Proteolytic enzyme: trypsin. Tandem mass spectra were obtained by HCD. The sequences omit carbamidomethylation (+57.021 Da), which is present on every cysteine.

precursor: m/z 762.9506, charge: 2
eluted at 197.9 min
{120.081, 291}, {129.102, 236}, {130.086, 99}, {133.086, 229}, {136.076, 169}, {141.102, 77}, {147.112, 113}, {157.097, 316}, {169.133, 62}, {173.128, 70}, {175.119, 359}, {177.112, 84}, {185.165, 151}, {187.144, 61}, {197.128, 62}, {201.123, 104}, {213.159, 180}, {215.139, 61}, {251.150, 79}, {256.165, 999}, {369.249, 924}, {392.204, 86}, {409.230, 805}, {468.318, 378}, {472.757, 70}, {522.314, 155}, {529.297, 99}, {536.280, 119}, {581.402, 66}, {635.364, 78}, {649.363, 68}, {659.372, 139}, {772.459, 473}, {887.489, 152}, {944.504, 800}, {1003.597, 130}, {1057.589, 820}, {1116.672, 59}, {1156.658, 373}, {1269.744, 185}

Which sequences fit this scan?
[Carbamyl]-LVLVLGDLHIPHR
Confidence: confident, 99%

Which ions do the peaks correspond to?
mz,ion
129.102,a(1)+
157.097,b(1)+
175.119,y(1)+
185.165,internal VL-CO
213.159,internal VL
251.150,internal LH
256.165,b(2)+
369.249,b(3)+
392.204,y(3)-NH3+
409.230,y(3)+
468.318,b(4)+
472.757,y(8)++
522.314,y(4)+
529.297,y(9)++
581.402,b(5)+
659.372,y(5)+
772.459,y(6)+
887.489,y(7)+
944.504,y(8)+
1003.597,b(9)+
1057.589,y(9)+
1116.672,b(10)+
1156.658,y(10)+
1269.744,y(11)+

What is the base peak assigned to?
m/z 256.165 is b(2)+: the first 2 residues (LV), charge 1+.

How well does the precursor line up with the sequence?
The calculated m/z is 762.9541, so the error is -4.6 ppm.

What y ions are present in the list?
y1, y3, y4, y5, y6, y7, y8, y9, y10 and y11.